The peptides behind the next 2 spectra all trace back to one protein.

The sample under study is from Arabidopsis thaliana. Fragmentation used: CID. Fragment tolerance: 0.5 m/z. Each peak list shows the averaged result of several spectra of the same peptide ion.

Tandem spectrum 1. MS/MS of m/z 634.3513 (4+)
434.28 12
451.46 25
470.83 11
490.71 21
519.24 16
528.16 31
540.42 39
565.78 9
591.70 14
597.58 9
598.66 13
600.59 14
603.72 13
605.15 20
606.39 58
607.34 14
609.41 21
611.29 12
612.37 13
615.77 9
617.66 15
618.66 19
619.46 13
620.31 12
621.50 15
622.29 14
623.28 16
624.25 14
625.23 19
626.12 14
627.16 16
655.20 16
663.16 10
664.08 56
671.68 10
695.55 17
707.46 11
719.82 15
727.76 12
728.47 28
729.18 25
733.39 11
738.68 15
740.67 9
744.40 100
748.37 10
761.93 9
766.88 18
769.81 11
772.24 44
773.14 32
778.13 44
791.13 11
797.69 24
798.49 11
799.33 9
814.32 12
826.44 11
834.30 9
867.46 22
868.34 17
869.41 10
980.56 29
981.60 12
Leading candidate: [+304.2054]-MC[+57.0215]AEAIVEGSQNGK[+304.2054]K[+304.2054], 0.99
Ion assignments:
ion	m/z
y7²⁺	664.08
y9²⁺	778.13
b7²⁺	540.42
y4²⁺	528.16
b6	980.56
y8²⁺	728.47
y1	451.46
b5	867.46
b8²⁺	605.15
b6 13C	981.60

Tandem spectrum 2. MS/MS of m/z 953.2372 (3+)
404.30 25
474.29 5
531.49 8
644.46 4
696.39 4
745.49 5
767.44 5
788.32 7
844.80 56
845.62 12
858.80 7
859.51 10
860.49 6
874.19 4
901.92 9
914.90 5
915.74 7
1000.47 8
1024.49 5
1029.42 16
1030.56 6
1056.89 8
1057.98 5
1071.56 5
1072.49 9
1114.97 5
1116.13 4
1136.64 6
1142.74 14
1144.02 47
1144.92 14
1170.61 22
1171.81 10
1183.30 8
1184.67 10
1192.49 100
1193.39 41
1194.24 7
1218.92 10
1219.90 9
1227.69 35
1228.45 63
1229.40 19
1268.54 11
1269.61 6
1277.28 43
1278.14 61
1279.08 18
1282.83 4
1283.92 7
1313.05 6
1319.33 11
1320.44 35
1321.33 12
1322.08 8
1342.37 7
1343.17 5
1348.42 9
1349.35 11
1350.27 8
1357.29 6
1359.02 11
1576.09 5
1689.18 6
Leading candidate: [+304.2054]-VAPGSPLEDIK[+304.2054]LAVNTIGSLVR, 0.99
Ion assignments:
ion	m/z
y20²⁺	1192.49
y13²⁺	844.80
y19²⁺	1144.02
y21²⁺	1227.69
b1	404.30
b9	1170.61
y10	1029.42
y11	1142.74
y21-H2O²⁺	1218.92
y8	859.51
b9 13C	1171.81
y14²⁺	901.92
b14²⁺	1000.47
y20-H2O²⁺	1183.30
b21²⁺	1342.37
b11²⁺	858.80
y8 13C	860.49
y10 13C	1030.56
y4	474.29
y17²⁺	1071.56
y7	745.49
y6	644.46

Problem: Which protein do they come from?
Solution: Geranylgeranyl diphosphate reductase, chloroplastic (CHLP, Q9CA67).

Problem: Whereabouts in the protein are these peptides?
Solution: MCAEAIVEGSQNGKK (355-369), VAPGSPLEDIKLAVNTIGSLVR (433-454).

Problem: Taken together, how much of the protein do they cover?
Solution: 37 of 467 amino acid residues (8%).